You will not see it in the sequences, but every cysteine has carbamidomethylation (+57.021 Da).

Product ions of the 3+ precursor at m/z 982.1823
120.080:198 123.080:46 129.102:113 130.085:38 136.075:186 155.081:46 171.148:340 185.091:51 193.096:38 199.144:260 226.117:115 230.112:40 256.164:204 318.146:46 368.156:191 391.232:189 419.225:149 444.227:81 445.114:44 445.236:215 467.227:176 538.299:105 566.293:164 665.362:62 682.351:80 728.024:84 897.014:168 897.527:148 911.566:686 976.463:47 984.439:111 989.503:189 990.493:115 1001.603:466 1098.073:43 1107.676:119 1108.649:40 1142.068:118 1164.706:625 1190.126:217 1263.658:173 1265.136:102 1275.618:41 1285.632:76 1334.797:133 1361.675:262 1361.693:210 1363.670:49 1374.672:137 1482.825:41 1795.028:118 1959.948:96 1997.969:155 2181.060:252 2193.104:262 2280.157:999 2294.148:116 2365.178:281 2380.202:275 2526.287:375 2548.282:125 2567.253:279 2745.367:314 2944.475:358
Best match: no confident match
Observed mass: 2943.525 Da

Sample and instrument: The study covers Homo sapiens and Mus musculus. The study asks how polyglutamine-expanded huntingtin disrupts translation, leading to ribosome pausing, collisions and eIF5A depletion in Huntington's disease models. Proteomics was done on isolated polysomes, including RNase-digested polysomes, and on detergent-resistant aggregate fractions from HD mouse brain and cultured cells. The proteins were cleaved with trypsin. Fragment m/z values are singly charged equivalents where a charge could be assigned, and as recorded otherwise.